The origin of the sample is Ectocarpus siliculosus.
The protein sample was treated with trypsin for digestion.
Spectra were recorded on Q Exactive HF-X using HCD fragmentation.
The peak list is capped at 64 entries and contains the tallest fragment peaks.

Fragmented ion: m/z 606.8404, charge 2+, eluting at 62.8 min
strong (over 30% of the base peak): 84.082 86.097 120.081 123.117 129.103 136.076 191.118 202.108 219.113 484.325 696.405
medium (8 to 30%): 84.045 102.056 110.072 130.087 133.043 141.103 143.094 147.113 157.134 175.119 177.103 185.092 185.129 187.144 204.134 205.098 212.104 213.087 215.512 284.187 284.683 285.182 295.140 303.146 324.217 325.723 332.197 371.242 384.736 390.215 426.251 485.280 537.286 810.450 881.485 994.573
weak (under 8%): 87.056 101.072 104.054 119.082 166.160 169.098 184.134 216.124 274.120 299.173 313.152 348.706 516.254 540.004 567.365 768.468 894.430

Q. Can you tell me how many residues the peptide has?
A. 11 amino acid residues.

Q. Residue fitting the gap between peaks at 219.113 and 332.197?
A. The distance between the peaks is 113.084, which fits the residue mass of leucine or isoleucine (L/I), 113.084.

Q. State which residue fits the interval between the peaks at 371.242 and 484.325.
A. The gap amounts to 113.083; the matching residue is leucine or isoleucine (L/I) at residue mass 113.084.

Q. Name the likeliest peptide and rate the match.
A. AFLANPDLPVR (prob. 0.99)

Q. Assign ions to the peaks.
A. 86.097 [immonium L/I]; 87.056 [immonium N]; 120.081 [immonium F]; 175.119 [y1]; 191.118 [a2]; 219.113 [b2]; 299.173 [internal LAN]; 332.197 [b3]; 348.706 [y6²⁺]; 371.242 [y3]; 484.325 [y4]; 696.405 [y6]; 810.450 [y7]; 881.485 [y8]; 994.573 [y9]

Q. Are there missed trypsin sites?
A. None present.

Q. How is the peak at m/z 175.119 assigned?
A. That's y1 at m/z 175.119, in other words the last residue (R), charge 1+.